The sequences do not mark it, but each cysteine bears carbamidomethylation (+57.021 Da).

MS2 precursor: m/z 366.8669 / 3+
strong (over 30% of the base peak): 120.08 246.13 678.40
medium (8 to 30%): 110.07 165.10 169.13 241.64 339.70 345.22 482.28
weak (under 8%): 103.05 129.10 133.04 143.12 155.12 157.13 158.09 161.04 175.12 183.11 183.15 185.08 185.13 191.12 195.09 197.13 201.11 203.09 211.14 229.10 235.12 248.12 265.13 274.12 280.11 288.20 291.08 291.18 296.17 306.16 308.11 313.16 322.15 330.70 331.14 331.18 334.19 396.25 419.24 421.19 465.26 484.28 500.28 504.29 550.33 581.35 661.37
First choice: FCIPVHGIR
ID confidence: 99%
Alternative assignments: -
Modified residues: only the fixed ones | Monoisotopic mass: 1097.5804 Da | Intensity explained: 80% | Bonds covered: 7 of 8 | Neutral mass: 1097.579 Da | Residues the ladder does not order: F1-C2
Ions assigned: y1+ at 175.12, y2+ at 288.20, y3+ at 345.22, y4+ at 482.28, y4++ at 241.64, y5+ at 581.35, y5++ at 291.18, y6+ at 678.40, y6++ at 339.70, y7++ at 396.25, b2+ at 308.11, b3+ at 421.19, y1-NH3+ at 158.09, y4-NH3+ at 465.26, y6-NH3+ at 661.37, a2+ at 280.11, internal PV-CO at 169.13, internal IP-CO at 183.15, internal HG at 195.09, internal PV at 197.13, internal IP at 211.14, internal CI-CO at 246.13, internal CI at 274.12, internal PVH at 334.19, internal PVHGI at 504.29, immonium H at 110.07, immonium F at 120.08, immonium C(cam) at 133.04

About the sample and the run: Sample: Homo sapiens. Conditions of this sample: run type: fraction series; strain: HCCLM3; material: cells; health: hepatocellular carcinoma; method: Q Exactive, data-dependent LC-MS/MS. Fragmented using HCD.